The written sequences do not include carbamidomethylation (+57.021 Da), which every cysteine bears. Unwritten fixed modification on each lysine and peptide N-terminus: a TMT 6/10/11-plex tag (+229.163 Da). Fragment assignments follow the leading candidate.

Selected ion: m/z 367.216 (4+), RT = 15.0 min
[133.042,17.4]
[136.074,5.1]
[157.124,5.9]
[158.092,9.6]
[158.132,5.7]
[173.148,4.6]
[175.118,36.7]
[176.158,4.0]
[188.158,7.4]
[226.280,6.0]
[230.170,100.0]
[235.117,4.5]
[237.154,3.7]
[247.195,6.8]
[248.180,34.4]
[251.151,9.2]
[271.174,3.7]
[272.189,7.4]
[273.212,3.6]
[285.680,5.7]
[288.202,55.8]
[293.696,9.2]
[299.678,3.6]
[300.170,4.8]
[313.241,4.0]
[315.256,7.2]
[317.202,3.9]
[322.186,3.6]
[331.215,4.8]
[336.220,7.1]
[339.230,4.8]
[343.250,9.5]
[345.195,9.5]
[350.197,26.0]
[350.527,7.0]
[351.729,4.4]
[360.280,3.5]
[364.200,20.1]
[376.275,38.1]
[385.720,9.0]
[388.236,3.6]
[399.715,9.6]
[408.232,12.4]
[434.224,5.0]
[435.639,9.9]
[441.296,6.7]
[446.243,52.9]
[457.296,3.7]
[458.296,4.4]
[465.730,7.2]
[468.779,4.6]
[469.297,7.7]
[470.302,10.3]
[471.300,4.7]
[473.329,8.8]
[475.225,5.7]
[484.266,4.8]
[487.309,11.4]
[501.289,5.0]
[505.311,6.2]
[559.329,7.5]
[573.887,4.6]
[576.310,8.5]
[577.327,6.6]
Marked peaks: 175.118 [y1+], 322.186 [y2+], 345.195 [b1+], 351.729 [b2++], 158.092 [y1-NH3+], 317.202 [a1+], 230.170 [whole tag]
Sequences that fit:
- DKPHAHFR	90%
Calculated monoisotopic mass: 1464.8356 Da
Organism: Homo sapiens

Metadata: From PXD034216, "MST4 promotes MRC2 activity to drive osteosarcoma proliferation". The sample originates from Homo sapiens. Conditions of this sample: strain: SaOS-2; material: osteosarcoma cells; tmt mix: MST4 overexpression and empty vector control, three replicates each. The digestion used trypsin. The mass spectrometer used was Orbitrap Fusion, with HCD as the fragmentation method.